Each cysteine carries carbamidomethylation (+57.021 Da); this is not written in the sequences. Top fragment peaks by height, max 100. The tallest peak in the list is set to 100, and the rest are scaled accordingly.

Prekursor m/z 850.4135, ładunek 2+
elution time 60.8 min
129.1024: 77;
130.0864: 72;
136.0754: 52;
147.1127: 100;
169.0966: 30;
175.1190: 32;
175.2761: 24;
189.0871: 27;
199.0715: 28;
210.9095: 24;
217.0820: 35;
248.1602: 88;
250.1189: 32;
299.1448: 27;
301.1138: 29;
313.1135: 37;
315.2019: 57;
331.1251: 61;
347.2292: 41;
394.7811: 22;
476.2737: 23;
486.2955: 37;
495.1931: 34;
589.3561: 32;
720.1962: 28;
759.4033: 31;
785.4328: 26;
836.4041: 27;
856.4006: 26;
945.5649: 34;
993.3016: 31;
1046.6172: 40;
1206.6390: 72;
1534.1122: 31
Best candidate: DTNYCTLDKIEVTK, probability 99%
PTMs: only the fixed ones | Chemical formula: C72H118N18O27S | Mass error: -0.6 ppm | Intensity explained: 60% | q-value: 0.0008 | Residues whose order the peaks leave open: D1-T2, L7-K9
Explained peaks:
- 129.1024: y1-H2O
- 130.0864: y1-NH3
- 136.0754: imm Y
- 147.1127: y1
- 189.0871: a2
- 199.0715: b2-H2O
- 217.0820: b2
- 248.1602: y2
- 313.1135: b3-H2O
- 331.1251: b3
- 347.2292: y3
- 476.2737: y4
- 589.3561: y5
- 945.5649: y8
- 1046.6172: y9
- 1206.6390: y10

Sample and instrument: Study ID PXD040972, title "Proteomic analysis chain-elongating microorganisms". Conditions of this sample: organism: Clostridium kluyveri-dominated enrichment culture; material: cell pellet; medium: mineral medium. Protease used: trypsin. Acquired on Q Exactive with HCD.